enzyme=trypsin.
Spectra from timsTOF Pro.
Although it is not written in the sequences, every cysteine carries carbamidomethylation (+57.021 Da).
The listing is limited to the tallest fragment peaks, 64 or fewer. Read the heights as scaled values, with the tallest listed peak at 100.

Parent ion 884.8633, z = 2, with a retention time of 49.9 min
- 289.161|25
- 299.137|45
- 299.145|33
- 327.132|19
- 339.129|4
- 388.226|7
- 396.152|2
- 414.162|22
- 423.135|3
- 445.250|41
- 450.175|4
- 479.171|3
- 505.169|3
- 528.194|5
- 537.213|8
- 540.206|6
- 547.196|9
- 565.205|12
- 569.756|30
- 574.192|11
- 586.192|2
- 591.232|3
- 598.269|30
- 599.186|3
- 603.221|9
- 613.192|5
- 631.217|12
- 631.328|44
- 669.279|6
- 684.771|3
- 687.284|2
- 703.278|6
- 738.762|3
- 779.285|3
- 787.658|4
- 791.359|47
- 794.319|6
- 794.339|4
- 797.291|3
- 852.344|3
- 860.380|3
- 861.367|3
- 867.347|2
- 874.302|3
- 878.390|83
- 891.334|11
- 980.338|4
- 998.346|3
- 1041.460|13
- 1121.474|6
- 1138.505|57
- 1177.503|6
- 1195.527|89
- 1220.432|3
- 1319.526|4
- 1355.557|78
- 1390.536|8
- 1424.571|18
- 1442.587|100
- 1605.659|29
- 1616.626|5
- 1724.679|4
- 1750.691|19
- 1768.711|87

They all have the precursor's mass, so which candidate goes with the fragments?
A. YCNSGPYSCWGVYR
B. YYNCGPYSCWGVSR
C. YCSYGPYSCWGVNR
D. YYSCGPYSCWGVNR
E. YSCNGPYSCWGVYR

Candidate D. The matched b and y ions number 1 for A, 3 for B, 15 for C, 19 for D and 1 for E.

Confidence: 0.99
Labelled peaks: [(289.161, "y2+"), (299.137, "a2+"), (327.132, "b2+"), (388.226, "y3+"), (396.152, "b3-H2O+"), (414.162, "b3+"), (445.250, "y4+"), (569.756, "y9++"), (574.192, "b4+"), (598.269, "y10++"), (603.221, "a5+"), (631.217, "b5+"), (631.328, "y5+"), (669.279, "y11-H2O++"), (791.359, "y6+"), (794.319, "y13-H2O++"), (860.380, "y7-H2O+"), (861.367, "y7-NH3+"), (878.390, "y7+"), (891.334, "b7+"), (1041.460, "y8+"), (1121.474, "y9-NH3+"), (1138.505, "y9+"), (1177.503, "y10-H2O+"), (1195.527, "y10+"), (1355.557, "y11+"), (1424.571, "y12-H2O+"), (1442.587, "y12+"), (1605.659, "y13+"), (1768.711, "prec+")]